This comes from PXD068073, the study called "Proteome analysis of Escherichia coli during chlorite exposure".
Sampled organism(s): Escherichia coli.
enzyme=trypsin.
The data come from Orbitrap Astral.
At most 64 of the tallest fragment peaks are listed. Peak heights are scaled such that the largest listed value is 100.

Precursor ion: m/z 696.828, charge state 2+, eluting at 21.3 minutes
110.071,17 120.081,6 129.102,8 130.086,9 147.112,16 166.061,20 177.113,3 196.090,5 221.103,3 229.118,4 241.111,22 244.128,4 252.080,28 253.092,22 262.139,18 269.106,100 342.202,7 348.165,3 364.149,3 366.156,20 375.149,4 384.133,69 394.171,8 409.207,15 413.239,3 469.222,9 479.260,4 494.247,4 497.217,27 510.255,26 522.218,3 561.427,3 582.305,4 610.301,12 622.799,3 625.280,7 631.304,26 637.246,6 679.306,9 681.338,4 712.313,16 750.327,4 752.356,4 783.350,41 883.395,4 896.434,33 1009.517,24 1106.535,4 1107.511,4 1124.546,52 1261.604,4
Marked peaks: 147.112: y1+ +K; 262.139: y2+ +D; 409.207: y3+ +F; 510.255: y4+ +T; 625.280: y5+ +D; 712.313: y6+ +S; 783.350: y7+ +A; 896.434: y8+ +I; 1009.517: y9+ +I; 1124.546: y10+ +D; 1261.604: y11+ +H; 631.304: y11++; 269.106: b2+ +MH; 384.133: b3+ +D; 497.217: b4+ +I; 610.301: b5+ +I; 681.338: b6+ +A; 883.395: b8+ +SD; 129.102: y1-H2O+; 130.086: y1-NH3+; 244.128: y2-H2O+; 1106.535: y10-H2O+; 1107.511: y10-NH3+; 241.111: a2+; 469.222: a4+; 582.305: a5+; 229.118: internal DI; 253.092: internal HD; 342.202: internal DII; 364.149: internal DTF; 375.149: internal ASDT; 413.239: internal DIIA; 479.260: internal HDII; 110.071: Imm-H; 120.081: Imm-F
Sequences that fit:
1) MHDIIASDTFDK: 99%
Matched intensity: 83%; Bond coverage: 11 of 11; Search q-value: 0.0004; Neutral mass: 1391.641 Da; Termini: one end was not made by the enzyme